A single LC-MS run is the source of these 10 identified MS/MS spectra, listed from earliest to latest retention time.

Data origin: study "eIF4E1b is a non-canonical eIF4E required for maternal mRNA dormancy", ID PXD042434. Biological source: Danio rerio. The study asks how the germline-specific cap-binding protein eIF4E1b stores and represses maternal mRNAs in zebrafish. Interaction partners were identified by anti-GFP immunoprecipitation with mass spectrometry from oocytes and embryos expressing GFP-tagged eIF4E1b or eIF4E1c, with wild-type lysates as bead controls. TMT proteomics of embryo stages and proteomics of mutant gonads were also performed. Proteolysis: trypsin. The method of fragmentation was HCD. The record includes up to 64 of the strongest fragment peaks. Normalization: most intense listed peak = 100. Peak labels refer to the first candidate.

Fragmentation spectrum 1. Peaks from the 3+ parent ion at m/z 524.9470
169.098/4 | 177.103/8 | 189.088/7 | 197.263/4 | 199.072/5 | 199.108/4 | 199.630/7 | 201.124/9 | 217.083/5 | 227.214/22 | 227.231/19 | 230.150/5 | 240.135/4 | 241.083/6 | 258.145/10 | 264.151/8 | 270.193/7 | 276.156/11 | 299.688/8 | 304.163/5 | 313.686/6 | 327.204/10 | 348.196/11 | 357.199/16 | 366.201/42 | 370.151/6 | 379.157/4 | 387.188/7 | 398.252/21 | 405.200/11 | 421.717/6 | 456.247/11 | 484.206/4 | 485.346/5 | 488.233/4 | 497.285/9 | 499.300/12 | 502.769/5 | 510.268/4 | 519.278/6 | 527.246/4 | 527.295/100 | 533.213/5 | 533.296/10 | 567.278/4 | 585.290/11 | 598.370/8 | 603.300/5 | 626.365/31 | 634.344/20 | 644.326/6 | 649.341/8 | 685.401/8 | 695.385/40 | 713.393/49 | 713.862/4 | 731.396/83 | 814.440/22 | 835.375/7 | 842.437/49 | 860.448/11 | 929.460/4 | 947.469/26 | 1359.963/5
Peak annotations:
  189.09 int(SE-CO)
  199.07 int(SE-H2O)
  199.11 int(PT)
  199.63 b3++
  217.08 int(SE)
  230.15 int(TK)
  258.15 y2-H2O
  264.15 b4++
  270.19 b2
  276.16 y2
  313.69 b5++
  327.20 int(PTK)
  348.20 b6-H2O++
  357.20 b6++
  366.20 y6++
  387.19 y3-H2O
  398.25 b3
  405.20 y3
  421.72 b7++
  456.25 int(EPTK)
  488.23 int(TKEE)
  499.30 a4
  510.27 b4-NH3
  519.28 prec-NH3+++
  527.30 b4
  533.30 y4
  585.29 int(PTKEE)
  598.37 a5
  626.37 b5
  634.34 y5
  649.34 b11++
  685.40 a6
  695.39 b6-H2O
  713.39 b6
  713.86 b12++
  731.40 y6
  814.44 a7
  842.44 b7
  860.45 y7
  929.46 y8-H2O
  947.47 y8
Best candidate: RIQEVSEPTKEEK [99%]
Chemical formula: C66H113N19O25
Monoisotopic mass: 1571.8155 Da
Share of listed intensity explained: 82%
Backbone bonds with an ion: 11 of 12
Protein match: Translocation protein SEC62 (sec62, Q4V8Z6)
Species: Danio rerio
Observed mass: 1571.819 Da

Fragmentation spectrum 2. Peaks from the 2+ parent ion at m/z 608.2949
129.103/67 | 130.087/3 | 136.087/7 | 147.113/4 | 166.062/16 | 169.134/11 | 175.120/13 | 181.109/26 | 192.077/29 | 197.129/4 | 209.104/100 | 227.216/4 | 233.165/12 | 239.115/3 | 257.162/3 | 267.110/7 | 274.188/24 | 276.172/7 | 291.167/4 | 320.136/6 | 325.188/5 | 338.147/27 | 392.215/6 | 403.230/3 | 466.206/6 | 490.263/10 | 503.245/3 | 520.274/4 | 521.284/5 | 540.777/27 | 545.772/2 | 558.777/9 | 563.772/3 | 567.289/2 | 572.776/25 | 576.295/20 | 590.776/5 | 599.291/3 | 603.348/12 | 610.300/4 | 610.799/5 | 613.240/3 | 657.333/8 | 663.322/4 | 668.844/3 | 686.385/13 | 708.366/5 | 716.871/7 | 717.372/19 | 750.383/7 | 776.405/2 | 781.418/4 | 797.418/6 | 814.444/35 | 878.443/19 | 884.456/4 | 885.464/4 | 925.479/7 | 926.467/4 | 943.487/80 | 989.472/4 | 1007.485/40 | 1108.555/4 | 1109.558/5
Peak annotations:
  175.12 y1
  181.11 a2
  209.10 b2
  239.12 int(HE-CO)
  257.16 y2-NH3
  267.11 int(HE)
  274.19 y2
  320.14 b3-H2O
  338.15 b3
  403.23 y3
  466.21 b4
  490.26 y4
  540.78 y9-CH4SO++
  563.77 y9-H2O++
  572.78 y9++
  576.30 prec-CH4SO++
  599.29 prec-H2O++
  603.35 y5
  613.24 b5
  686.39 y6-CH4SO
  750.38 y6
  814.44 y7-CH4SO
  878.44 y7
  943.49 y8-CH4SO
  989.47 y8-H2O
  1007.49 y8
Best candidate: AHEQM[+15.9949]LSEVR [99%]
Chemical formula: C49H82N16O18S
Monoisotopic mass: 1214.5714 Da
Share of listed intensity explained: 63%
Backbone bonds with an ion: 9 of 9
Protein match: Myosin-9a isoform X1 (myh9a, A0A8M2BD16)
Species: Danio rerio
Observed mass: 1214.575 Da

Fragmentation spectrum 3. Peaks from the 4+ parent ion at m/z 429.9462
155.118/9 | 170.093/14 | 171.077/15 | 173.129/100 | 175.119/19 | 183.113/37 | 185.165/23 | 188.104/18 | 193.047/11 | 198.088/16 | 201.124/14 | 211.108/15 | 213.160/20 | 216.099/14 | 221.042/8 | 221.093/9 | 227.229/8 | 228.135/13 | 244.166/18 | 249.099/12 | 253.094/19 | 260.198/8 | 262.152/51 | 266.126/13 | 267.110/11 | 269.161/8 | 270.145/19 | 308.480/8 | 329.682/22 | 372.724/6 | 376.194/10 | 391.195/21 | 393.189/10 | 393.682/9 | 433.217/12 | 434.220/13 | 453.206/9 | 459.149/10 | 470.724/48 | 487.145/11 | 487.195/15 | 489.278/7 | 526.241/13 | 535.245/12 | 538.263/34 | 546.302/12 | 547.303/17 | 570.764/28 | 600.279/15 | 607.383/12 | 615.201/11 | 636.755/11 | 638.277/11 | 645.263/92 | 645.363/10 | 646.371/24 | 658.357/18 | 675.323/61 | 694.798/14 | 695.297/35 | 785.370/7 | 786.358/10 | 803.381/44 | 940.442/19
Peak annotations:
  173.13 int(TV-CO)
  175.12 y1
  183.11 int(TV-H2O)
  188.10 int(NT-CO)
  193.05 int(C[+45.9877]A-CO)
  198.09 int(NT-H2O)
  201.12 int(TV)
  211.11 b2-NH3
  216.10 int(NT)
  221.04 int(C[+45.9877]A)
  228.14 b2
  249.10 int(EH-H2O)
  262.15 y2
  266.13 int(HQ)
  267.11 int(EH)
  391.20 y3
  393.19 y6-H2O++
  393.68 y6-NH3++
  470.72 y7++
  487.15 int(C[+45.9877]AEH)
  526.24 y8-H2O++
  535.25 y8++
  538.26 y4
  570.76 y9++
  636.76 y10-NH3++
  645.26 y10++
  675.32 y5
  694.80 y11++
  785.37 y6-H2O
  786.36 y6-NH3
  803.38 y6
  940.44 y7
Best candidate: LNTVC[+45.9877]AEHQHFESR [90%]
Protein match: Unconventional myosin-Ib (myo1b, A0A8M1RIU5)
Species: Danio rerio
Observed mass: 1715.756 Da

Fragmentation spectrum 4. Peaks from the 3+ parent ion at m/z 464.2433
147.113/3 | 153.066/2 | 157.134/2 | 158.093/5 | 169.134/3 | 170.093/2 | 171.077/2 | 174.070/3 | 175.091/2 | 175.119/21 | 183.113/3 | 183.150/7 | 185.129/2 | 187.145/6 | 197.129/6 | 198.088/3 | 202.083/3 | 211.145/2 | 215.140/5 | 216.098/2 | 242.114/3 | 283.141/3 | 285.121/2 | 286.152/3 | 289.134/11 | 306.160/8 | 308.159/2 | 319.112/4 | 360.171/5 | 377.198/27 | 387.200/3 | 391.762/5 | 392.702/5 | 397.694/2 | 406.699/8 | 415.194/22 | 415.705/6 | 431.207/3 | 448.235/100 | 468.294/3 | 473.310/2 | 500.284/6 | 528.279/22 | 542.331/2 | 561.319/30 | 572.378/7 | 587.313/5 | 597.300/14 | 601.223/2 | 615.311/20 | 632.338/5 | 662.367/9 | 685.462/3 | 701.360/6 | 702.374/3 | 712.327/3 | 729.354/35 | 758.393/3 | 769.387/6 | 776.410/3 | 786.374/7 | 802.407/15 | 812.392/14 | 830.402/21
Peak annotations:
  157.13 int(LA-CO)
  158.09 y1-NH3
  175.12 y1
  185.13 int(LA)
  187.15 int(TL-CO)
  197.13 int(TL-H2O)
  198.09 int(NT-H2O)
  202.08 int(SN)
  215.14 int(TL)
  216.10 int(NT)
  286.15 b2
  289.13 y2-NH3
  306.16 y2
  308.16 b5++
  360.17 y3-NH3
  377.20 y3
  387.20 a3
  406.70 b7-H2O++
  415.19 b3
  415.71 b7++
  431.21 y4-NH3
  448.24 y4
  500.28 a4
  528.28 b4
  561.32 y5
  587.31 a5
  597.30 b5-H2O
  615.31 b5
  662.37 y6
  701.36 a6
  712.33 b6-NH3
  729.35 b6
  758.39 y7-H2O
  776.41 y7
  802.41 a7
  812.39 b7-H2O
  830.40 b7
Best candidate: REELSNTLAAMR [99%]
Chemical formula: C56H99N19O20S
Monoisotopic mass: 1389.7034 Da
Share of listed intensity explained: 83%
Backbone bonds with an ion: 10 of 11
Protein match: Large ribosomal subunit protein eL36 (rpl36, Q6Q415)
Species: Danio rerio
Observed mass: 1389.708 Da

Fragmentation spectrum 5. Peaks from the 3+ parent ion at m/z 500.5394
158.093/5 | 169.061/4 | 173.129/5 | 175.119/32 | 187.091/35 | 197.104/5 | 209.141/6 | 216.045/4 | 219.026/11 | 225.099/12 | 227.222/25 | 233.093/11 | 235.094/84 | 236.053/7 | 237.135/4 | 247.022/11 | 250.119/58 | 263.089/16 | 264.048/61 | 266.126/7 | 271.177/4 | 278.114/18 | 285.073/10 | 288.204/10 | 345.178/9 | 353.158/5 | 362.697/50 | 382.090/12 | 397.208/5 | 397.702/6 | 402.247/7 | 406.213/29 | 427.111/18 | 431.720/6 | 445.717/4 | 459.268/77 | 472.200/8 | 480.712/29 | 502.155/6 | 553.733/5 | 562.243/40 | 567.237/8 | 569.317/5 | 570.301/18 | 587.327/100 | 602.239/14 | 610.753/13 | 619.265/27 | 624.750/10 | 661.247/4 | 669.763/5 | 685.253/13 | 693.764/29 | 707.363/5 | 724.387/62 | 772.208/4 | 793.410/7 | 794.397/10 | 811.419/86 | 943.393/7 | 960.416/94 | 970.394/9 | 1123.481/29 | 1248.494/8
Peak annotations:
  158.09 y1-NH3
  175.12 y1
  197.10 int(SH-CO)
  225.10 int(SH)
  235.09 a2
  236.05 int(C[+45.9877]N-CO)
  250.12 int(NY-CO)
  263.09 b2
  264.05 int(C[+45.9877]N)
  266.13 int(HQ)
  271.18 y2-NH3
  278.11 int(NY)
  288.20 y2
  353.16 int(SHQ)
  362.70 y6++
  397.21 y7-H2O++
  397.70 y7-NH3++
  402.25 y3
  406.21 y7++
  427.11 int(C[+45.9877]NY)
  459.27 y4
  472.20 y8-NH3++
  480.71 y8++
  502.16 int(C[+45.9877]SHQ)
  553.73 y9-NH3++
  562.24 y9++
  570.30 y5-NH3
  587.33 y5
  610.75 y10-NH3++
  619.27 y10++
  685.25 y11-NH3++
  693.76 y11++
  707.36 y6-NH3
  724.39 y6
  793.41 y7-H2O
  794.40 y7-NH3
  811.42 y7
  943.39 y8-NH3
  960.42 y8
  1123.48 y9
Best candidate: LC[+45.9877]NYC[+45.9877]SHQGNLR [90%]
Protein match: Tudor domain-containing protein 1 (tdrd1, Q58EK5)
Species: Danio rerio
Observed mass: 1498.596 Da

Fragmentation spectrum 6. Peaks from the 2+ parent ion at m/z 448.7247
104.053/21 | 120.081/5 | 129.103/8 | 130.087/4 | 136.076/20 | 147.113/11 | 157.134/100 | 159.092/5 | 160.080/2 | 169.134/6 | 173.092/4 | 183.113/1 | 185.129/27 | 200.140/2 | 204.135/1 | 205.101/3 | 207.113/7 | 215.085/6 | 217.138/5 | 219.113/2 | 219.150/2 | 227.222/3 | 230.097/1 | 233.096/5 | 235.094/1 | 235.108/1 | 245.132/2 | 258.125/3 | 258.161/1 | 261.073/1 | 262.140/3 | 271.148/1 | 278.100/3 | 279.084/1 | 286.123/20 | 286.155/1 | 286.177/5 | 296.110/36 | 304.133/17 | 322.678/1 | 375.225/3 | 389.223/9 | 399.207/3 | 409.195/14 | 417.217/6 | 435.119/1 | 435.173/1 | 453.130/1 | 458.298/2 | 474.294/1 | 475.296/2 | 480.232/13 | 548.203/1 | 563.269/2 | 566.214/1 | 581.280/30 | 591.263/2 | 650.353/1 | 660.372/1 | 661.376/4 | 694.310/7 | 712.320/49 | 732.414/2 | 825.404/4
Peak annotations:
  104.05 Imm-M
  129.10 y1-H2O
  130.09 y1-NH3
  147.11 y1
  157.13 a2
  173.09 int(TA)
  185.13 b2
  205.10 int(MT-CO)
  215.09 int(MT-H2O)
  217.14 int(LM-CO)
  233.10 int(MT)
  245.13 int(LM)
  278.10 y2-H2O
  279.08 y2-NH3
  286.12 int(MTA-H2O)
  286.18 int(TAI)
  296.11 y2
  304.13 int(MTA)
  389.22 a4
  399.21 b4-H2O
  409.20 y3
  417.22 b4
  435.17 int(TAIC[+45.9877])
  480.23 y4
  563.27 y5-H2O
  581.28 y5
  694.31 y6-H2O
  712.32 y6
  825.40 y7
Best candidate: ALMTAIC[+45.9877]K [90%]
Protein match: Eukaryotic translation initiation factor 4 gamma 3 isoform X1 (eif4g3a, A0A8M3BDQ6)
Species: Danio rerio
Observed mass: 895.435 Da

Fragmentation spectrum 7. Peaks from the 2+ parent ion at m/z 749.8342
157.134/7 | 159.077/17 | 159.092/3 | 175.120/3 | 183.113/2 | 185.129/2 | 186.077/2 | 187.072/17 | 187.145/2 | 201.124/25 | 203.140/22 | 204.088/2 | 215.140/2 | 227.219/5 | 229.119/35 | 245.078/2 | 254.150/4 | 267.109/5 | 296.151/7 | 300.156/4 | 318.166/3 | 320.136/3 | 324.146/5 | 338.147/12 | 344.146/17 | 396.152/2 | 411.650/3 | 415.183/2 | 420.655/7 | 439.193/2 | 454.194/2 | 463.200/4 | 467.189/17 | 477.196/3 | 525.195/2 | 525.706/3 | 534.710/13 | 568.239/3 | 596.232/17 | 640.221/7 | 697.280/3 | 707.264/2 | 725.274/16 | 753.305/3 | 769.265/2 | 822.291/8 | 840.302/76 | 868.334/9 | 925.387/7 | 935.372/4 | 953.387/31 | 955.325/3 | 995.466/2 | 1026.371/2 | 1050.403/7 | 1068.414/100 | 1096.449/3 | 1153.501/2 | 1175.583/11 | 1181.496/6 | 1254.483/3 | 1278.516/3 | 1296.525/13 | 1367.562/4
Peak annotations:
  159.08 int(DA-CO)
  185.13 y2-H2O
  187.07 int(DA)
  201.12 int(DI-CO)
  203.14 y2
  229.12 int(DI)
  245.08 int(ED)
  267.11 int(EH)
  300.16 y3-H2O
  318.17 y3
  320.14 b3-H2O
  338.15 b3
  344.15 int(DID)
  396.15 int(EHE)
  411.65 b7-H2O++
  415.18 int(DIDA)
  420.66 b7++
  439.19 a4
  467.19 b4
  477.20 b8++
  525.20 int(EHEE)
  525.71 b9-H2O++
  534.71 b9++
  568.24 a5
  596.23 b5
  697.28 a6
  707.26 b6-H2O
  725.27 b6
  822.29 b7-H2O
  840.30 b7
  925.39 a8
  935.37 b8-H2O
  953.39 b8
  1050.40 b9-H2O
  1068.41 b9
  1153.50 a10
  1181.50 b10
  1278.52 b11-H2O
  1296.53 b11
  1367.56 b12
Best candidate: AEHEEEDIDIDAI [99%]
Chemical formula: C62H95N15O28
Monoisotopic mass: 1497.6471 Da
Share of listed intensity explained: 85%
Backbone bonds with an ion: 10 of 12
Protein match: Eukaryotic translation initiation factor 5 (eif5, Q7ZWA9)
Species: Danio rerio
Observed mass: 1497.654 Da

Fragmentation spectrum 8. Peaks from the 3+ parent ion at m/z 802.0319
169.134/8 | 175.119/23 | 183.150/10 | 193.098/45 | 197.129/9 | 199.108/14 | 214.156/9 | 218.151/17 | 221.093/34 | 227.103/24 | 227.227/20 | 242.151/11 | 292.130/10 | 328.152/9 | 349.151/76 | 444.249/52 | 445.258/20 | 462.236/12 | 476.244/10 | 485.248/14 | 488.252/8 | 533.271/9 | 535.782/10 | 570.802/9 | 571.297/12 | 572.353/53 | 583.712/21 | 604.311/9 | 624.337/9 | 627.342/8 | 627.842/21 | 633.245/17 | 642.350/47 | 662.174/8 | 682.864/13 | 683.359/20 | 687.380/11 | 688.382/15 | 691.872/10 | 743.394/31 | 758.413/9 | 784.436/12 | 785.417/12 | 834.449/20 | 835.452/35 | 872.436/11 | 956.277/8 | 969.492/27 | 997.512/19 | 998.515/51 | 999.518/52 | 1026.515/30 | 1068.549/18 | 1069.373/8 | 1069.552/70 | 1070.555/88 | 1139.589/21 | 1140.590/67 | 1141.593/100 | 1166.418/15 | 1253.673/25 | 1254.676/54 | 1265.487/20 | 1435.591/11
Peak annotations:
  169.13 a2
  197.13 b2
  218.15 y2
  328.15 int(PET)
  444.25 y4
  476.24 y9-H2O++
  485.25 y9++
  604.31 b5
  624.34 y6-H2O
  633.25 b10++
  642.35 y6
  743.39 y7
  872.44 y8
  969.49 y9
  1026.52 y10
  1139.59 y11
  1265.49 b10
  1435.59 b12
Best candidate: VPLYMHC[+45.9877]EMDLGPETPTPEAK [90%]
Protein match: Zona pellucida sperm-binding protein 3 (zp3c, A0A8M1P8M5)
Species: Danio rerio
Observed mass: 2403.074 Da

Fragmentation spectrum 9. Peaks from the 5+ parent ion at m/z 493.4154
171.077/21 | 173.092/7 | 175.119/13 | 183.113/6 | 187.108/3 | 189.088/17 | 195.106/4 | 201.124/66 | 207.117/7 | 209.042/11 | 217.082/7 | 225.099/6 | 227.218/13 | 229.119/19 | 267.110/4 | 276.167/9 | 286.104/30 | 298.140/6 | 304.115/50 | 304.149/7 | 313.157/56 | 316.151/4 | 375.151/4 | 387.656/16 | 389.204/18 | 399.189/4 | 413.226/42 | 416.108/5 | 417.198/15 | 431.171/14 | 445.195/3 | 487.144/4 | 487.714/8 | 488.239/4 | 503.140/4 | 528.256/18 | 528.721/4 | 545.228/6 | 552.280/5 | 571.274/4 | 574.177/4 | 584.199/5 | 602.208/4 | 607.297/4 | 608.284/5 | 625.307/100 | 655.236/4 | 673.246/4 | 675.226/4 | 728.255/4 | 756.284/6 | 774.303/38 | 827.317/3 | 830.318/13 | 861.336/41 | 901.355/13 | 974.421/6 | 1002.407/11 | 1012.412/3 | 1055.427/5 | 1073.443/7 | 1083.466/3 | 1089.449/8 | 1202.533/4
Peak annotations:
  171.08 b2-H2O
  173.09 int(AT)
  175.12 y1
  183.11 int(LS-H2O)
  187.11 int(SV)
  189.09 b2
  201.12 int(LS)
  207.12 y3++
  217.08 int(TD)
  225.10 int(HS)
  229.12 int(DI)
  267.11 int(EH)
  276.17 y2
  286.10 b3-H2O
  298.14 int(DLS-H2O)
  304.12 b3
  304.15 y5-H2O++
  313.16 y5++
  316.15 int(DLS)
  387.66 y6++
  389.20 a4
  399.19 b4-H2O
  413.23 y3
  416.11 int(C[+45.9877]EH)
  417.20 b4
  431.17 y7++
  487.14 int(AC[+45.9877]EH)
  487.71 y8++
  488.24 b5
  503.14 int(C[+45.9877]EHS)
  528.26 y4
  545.23 y9++
  571.27 b6-H2O
  607.30 y5-H2O
  608.28 y5-NH3
  625.31 y5
  774.30 y6
  861.34 y7
  974.42 y8
  1089.45 y9
  1202.53 y10
Best candidate: STDIATAC[+45.9877]EHSVLDLSC[+45.9877]PDHTR [90%]
Observed mass: 2462.041 Da

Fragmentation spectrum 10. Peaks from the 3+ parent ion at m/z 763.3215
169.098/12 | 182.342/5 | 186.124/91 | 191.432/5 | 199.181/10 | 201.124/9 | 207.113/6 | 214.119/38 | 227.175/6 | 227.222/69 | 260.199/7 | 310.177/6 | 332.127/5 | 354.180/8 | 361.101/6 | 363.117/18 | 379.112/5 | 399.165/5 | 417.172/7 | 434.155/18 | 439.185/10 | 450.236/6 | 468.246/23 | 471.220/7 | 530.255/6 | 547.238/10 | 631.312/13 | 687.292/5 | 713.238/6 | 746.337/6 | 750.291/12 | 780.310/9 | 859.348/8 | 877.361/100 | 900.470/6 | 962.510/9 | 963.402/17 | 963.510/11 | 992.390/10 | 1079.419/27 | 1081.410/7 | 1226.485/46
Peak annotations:
  186.12 a2
  201.12 int(IS)
  214.12 b2
  310.18 y2
  363.12 b3
  434.16 b4
  439.19 y7++
  450.24 y4-H2O
  468.25 y4
  547.24 b5
  631.31 y5
  687.29 b7-H2O
  780.31 y6
  859.35 y7-H2O
  877.36 y7
  963.40 b10
  992.39 y8
  1079.42 y9
  1226.49 y10
Best candidate: NVC[+45.9877]AISASNGVFSDPC[+45.9877]YGTYK [90%]
Protein match: Si:dkeyp-46h3.2 (si:dkeyp-46h3.2, A3KQ79)
Species: Danio rerio
Observed mass: 2286.943 Da